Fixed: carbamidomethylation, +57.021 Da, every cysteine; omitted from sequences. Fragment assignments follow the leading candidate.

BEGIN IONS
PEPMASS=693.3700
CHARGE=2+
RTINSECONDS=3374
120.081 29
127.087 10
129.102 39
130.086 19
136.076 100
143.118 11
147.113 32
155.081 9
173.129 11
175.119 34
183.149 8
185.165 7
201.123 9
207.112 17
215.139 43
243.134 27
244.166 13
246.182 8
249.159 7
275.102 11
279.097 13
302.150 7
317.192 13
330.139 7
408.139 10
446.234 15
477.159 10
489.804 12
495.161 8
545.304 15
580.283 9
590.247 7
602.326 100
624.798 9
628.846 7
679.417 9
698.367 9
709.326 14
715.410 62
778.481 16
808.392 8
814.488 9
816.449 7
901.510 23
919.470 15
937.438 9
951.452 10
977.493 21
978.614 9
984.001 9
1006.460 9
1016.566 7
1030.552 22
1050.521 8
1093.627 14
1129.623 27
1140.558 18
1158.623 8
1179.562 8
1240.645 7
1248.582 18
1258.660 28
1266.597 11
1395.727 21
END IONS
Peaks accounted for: 147.113: y1; 679.417: y5; 778.481: y6; 978.614: y8; 489.804: y8++; 1093.627: y9; 628.846: y10++; 408.139: b3; 129.102: y1-H2O; 130.086: y1-NH3; 275.102: b2-H2O; 477.159: b4-H2O; 590.247: b5-H2O; 136.076: imm. Y
Putative IDs:
#1 (ac)-SYDSIVKQYLK (99%)
Modified residues: acetylation on the N-terminus | Molecular formula: C64H100N14O20 | Intensity explained: 26% | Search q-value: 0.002 | Stretches of unproven order: S4-I5, K7-L10
Looks chimeric with: IETNNLHEVESVLGVEAAR [z=3] - 175.119: y1; 243.134: b2; 317.192: y3; 446.234: y4; 545.304: y5; 602.326: y6; 715.410: y7; 901.510: y9; 951.452: b8; 1030.552: y10; 1050.521: b9; 1129.623: y11; 1179.562: b10; 1258.660: y12; 1266.597: b11; 1395.727: y13

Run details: Conditions of this sample: organism: Metallosphaera javensis and Candidatus Micrarchaeota ARM-1; material: whole cells; treatment: co-culture with symbiont ARM-1. The sample was digested using trypsin. Fragmentation was carried out by HCD, with Orbitrap Exploris 480 as the instrument.